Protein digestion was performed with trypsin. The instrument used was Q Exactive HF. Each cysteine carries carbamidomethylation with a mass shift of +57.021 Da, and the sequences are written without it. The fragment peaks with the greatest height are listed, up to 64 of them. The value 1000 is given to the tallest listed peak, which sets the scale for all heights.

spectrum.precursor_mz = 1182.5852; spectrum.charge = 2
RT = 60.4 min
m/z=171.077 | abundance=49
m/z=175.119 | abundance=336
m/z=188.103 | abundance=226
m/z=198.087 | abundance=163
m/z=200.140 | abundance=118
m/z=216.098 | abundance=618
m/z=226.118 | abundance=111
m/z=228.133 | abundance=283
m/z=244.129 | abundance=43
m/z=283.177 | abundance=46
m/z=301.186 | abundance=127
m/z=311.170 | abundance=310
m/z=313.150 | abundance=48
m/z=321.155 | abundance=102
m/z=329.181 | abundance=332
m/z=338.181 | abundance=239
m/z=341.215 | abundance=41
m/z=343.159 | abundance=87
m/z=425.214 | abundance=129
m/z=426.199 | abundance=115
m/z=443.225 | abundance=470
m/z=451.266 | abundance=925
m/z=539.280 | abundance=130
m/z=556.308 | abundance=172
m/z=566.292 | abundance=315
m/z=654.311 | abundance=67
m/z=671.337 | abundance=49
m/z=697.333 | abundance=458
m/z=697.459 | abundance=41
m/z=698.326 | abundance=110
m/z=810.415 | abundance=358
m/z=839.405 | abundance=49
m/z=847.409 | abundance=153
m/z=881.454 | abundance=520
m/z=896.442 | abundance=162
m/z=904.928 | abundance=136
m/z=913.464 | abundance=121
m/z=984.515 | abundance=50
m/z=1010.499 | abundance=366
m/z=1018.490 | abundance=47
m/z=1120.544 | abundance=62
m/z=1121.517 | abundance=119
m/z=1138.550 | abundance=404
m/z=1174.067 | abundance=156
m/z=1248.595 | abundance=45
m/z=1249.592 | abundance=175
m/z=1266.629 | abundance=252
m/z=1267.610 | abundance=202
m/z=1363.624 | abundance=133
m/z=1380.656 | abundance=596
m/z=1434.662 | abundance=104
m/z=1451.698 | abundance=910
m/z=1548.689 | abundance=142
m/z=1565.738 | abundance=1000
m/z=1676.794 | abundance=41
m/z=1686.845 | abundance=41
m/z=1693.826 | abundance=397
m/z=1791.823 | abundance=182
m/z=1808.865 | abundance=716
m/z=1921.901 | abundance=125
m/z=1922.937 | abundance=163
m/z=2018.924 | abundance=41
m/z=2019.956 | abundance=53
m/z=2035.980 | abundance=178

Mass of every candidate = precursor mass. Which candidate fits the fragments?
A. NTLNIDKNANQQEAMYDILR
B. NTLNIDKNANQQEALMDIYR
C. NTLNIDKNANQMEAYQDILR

Candidate B.

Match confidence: firm, 99%
Fragment matches: 175.119 y1+ | 338.181 y2+ | 451.266 y3+ | 566.292 y4+ | 697.333 y5+ | 810.415 y6+ | 881.454 y7+ | 1010.499 y8+ | 1138.550 y9+ | 1266.629 y10+ | 1380.656 y11+ | 1451.698 y12+ | 1565.738 y13+ | 1693.826 y14+ | 847.409 y14++ | 1808.865 y15+ | 904.928 y15++ | 2035.980 y17+ | 1018.490 y17++ | 216.098 b2+ | 329.181 b3+ | 443.225 b4+ | 556.308 b5+ | 671.337 b6+ | 913.464 b8+ | 984.515 b9+ | 321.155 y2-NH3+ | 1120.544 y9-H2O+ | 1121.517 y9-NH3+ | 1248.595 y10-H2O+ | 1249.592 y10-NH3+ | 1363.624 y11-NH3+ | 1434.662 y12-NH3+ | 1548.689 y13-NH3+ | 1676.794 y14-NH3+ | 1791.823 y15-NH3+ | 198.087 b2-H2O+ | 311.170 b3-H2O+ | 425.214 b4-H2O+ | 426.199 b4-NH3+ | 539.280 b5-NH3+ | 654.311 b6-NH3+ | 896.442 b8-NH3+ | 188.103 a2+ | 301.186 a3+ | 1174.067 prec-NH3++ | 200.140 internal LN-CO | 228.133 internal LN | 244.129 internal DK | 343.159 internal NID